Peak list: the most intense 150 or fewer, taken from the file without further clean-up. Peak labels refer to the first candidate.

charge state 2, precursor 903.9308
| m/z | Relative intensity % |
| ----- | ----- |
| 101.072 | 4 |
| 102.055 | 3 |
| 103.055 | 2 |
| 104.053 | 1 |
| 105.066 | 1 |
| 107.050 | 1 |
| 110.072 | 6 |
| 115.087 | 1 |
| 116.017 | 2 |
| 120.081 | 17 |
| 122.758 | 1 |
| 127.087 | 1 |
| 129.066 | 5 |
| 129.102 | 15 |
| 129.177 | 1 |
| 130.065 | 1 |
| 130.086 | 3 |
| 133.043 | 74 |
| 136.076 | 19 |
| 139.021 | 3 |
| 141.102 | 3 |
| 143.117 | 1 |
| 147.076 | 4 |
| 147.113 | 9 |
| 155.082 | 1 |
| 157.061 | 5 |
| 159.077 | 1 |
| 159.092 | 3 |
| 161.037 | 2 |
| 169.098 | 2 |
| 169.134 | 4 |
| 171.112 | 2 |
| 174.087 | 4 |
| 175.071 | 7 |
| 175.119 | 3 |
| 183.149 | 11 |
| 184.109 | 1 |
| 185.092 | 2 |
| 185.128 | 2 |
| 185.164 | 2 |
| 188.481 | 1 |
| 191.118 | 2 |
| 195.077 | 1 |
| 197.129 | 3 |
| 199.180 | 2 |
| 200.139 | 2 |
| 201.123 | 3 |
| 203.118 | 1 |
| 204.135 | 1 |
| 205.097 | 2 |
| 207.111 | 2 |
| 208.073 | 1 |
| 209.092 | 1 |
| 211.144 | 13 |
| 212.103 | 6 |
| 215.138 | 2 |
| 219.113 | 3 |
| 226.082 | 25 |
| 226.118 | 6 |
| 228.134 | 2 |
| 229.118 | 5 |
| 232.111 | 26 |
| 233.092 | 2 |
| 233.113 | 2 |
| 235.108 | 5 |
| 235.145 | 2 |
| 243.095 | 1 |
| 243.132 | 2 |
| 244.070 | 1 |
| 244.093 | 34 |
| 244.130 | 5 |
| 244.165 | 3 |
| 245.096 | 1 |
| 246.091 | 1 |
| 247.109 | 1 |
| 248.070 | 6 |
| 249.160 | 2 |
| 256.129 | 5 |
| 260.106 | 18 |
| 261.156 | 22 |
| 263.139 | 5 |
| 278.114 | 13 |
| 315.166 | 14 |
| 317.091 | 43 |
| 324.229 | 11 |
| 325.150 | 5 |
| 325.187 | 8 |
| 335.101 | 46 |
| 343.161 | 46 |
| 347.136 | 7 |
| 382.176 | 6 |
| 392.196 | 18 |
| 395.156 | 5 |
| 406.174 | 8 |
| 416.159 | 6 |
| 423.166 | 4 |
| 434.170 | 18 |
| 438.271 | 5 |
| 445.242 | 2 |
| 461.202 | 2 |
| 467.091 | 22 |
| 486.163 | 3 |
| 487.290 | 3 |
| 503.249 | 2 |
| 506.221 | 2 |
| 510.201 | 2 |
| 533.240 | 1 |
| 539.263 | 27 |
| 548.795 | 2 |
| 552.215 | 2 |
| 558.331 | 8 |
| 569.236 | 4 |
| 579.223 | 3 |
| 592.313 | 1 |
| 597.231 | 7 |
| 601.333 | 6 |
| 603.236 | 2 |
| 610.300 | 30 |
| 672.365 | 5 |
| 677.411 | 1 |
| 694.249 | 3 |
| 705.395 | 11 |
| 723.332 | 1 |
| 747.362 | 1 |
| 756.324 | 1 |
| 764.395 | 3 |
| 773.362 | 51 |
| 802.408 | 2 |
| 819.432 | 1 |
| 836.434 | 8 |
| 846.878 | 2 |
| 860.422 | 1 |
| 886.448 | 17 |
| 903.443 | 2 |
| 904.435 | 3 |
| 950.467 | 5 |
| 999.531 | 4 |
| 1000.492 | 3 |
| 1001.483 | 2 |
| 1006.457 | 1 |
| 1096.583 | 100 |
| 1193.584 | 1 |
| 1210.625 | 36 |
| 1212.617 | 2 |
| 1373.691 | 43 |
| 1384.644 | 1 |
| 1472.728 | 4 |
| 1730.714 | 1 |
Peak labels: imm. M at 104.053 | imm. F at 120.081 | y1-H2O at 129.102 | y1-NH3 at 130.086 | imm. C(cam) at 133.043 | imm. Y at 136.076 | a2 at 147.076 | y1 at 147.113 | b2-H2O at 157.061 | b2 at 175.071 | int PL-CO at 183.149 | int NP-CO at 184.109 | int AF-CO at 191.118 | int YA-CO at 207.111 | int PL at 211.144 | int NP at 212.103 | int AF at 219.113 | int C[Carbamidomethyl]V-CO at 232.111 | int C[Carbamidomethyl]V-CO iso1 at 233.113 | int YA at 235.108 | int VY-CO at 235.145 | y2-NH3 at 244.130 | int MN at 246.091 | int SC[Carbamidomethyl] at 248.070 | int C[Carbamidomethyl]V at 260.106 | y2 at 261.156 | int VY at 263.139 | int YN at 278.114 | b3-H2O at 317.091 | int PLI at 324.229 | int NPL at 325.187 | b3 at 335.101 | int SC[Carbamidomethyl]V at 347.136 | int YAF at 382.176 | y3 at 392.196 | a4 at 406.174 | b4-H2O at 416.159 | int C[Carbamidomethyl]VY at 423.166 | b4 at 434.170 | int NPLI at 438.271 | int PLIY at 487.290 | int SC[Carbamidomethyl]VY at 510.201 | y4 at 539.263 | y9 2+ at 548.795 | int PLIYA at 558.331 | a5 at 569.236 | b5-H2O at 579.223 | b5 at 597.231 | y5 at 610.300 | b6-NH3 at 694.249 | int PLIYAF at 705.395 | y6 at 773.362 | y14 2+ at 860.422 | y7 at 886.448 | y8 at 999.531 | y9 at 1096.583 | y10 at 1210.625 | y11 at 1373.691
Sequences that fit:
  SSC[Carbamidomethyl]VYNPLIYAFMNK (confidence 0.99)
Formula: C82H123N19O23S2
Calculated mass: 1805.8481 Da
Error: -0.6 ppm
Explained intensity: 71%
Cleavages seen: 14 of 14
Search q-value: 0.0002
Source protein: Opsin-1, short-wave-sensitive 1 (opn1sw1, Q9W6A9)
Protein positions: 290-304
Organism: Danio rerio
Measured neutral mass: 1805.847 Da

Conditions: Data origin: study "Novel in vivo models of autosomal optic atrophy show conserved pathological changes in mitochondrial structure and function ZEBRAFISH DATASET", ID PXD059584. The sample was sourced from Danio rerio. Sample conditions: material: larval heads. Proteins were cut into peptides with trypsin. Data were collected on Q Exactive. The software merged each recognised isotope cluster into one peak at charge 1.